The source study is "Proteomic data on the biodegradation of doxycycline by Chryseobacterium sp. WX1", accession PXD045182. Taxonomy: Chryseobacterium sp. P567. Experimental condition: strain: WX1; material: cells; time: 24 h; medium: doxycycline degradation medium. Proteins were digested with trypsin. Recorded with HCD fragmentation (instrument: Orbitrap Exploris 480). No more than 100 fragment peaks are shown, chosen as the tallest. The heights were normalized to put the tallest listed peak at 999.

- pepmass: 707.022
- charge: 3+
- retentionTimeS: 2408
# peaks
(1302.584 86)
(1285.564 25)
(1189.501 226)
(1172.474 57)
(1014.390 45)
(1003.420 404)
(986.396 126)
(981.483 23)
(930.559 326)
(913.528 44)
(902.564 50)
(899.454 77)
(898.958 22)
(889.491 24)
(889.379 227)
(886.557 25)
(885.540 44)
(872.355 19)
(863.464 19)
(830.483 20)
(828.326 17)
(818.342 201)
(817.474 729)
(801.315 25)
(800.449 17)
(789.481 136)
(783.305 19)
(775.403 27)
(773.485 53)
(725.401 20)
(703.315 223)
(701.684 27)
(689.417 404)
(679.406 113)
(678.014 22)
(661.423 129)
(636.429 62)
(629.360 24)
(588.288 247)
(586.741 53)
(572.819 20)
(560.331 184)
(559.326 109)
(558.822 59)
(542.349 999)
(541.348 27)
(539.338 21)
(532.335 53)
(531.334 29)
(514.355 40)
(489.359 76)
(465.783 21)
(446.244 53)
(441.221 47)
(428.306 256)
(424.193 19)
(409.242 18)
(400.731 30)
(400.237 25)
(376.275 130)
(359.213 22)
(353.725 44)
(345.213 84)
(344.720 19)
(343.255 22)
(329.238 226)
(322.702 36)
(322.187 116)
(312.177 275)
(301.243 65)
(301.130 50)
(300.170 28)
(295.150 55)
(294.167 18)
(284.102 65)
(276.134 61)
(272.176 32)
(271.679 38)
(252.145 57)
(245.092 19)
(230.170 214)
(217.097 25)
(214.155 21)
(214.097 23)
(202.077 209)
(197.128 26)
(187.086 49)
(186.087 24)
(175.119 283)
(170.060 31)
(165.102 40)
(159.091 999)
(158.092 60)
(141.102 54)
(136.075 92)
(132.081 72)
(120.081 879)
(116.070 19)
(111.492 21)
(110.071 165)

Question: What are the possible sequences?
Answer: (+229.16)-VVNFQLWNAN(+0.98)DFEHR [very high]

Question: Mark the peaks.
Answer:
| m/z | ion |
|---|---|
| 159.09 | imm(W) |
| 542.35 | b3+ |
| 120.08 | imm(F) |
| 817.47 | b5+ |
| 1003.42 | y8+ |
| 689.42 | b4+ |
| 930.56 | b6+ |
| 175.12 | y1+ |
| 312.18 | y2+ |
| 428.31 | b2+ |
| 588.29 | y4+ |
| 889.38 | y7+ |
| 1189.50 | y9+ |
| 329.24 | b1+ |
| 703.32 | y5+ |
| 230.17 | cleaved tag |
| 818.34 | y6+ |
| 110.07 | imm(H) |
| 789.48 | a5+ |
| 661.42 | a4+ |
| 986.40 | y8-NH3+ |
| 1302.58 | y10+ |
| 301.24 | a1+ |
| 276.13 | internal-FQ |
| 158.09 | y1-NH3+ |
| 1172.47 | y9-NH3+ |
| 295.15 | y2-NH3+ |
| 586.74 | y9-NH3++ |
| 902.56 | a6+ |
| 301.13 | internal-WN |
| 441.22 | y3+ |
| 913.53 | b6-NH3+ |
| 514.36 | a3+ |
| 272.18 | internal-LW-CO |
| 300.17 | internal-LW |
| 1285.56 | y10-NH3+ |
| 801.32 | y6-NH3+ |
| 186.09 | internal-NA |
| 424.19 | y3-NH3+ |
| 872.36 | y7-NH3+ |
| 294.17 | y2-H2O+ |
| 800.45 | b5-NH3+ |

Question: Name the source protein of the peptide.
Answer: Uncharacterized protein (AOB46_00965, A0A0N0IXY3, Chryseobacterium indologenes), residues 54 to 68; the same sequence is also encoded elsewhere (other genes: 2).

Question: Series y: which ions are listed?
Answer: y1, y2, y3, y4, y5, y6, y7, y8, y9 and y10.

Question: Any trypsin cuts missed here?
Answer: Count: 0.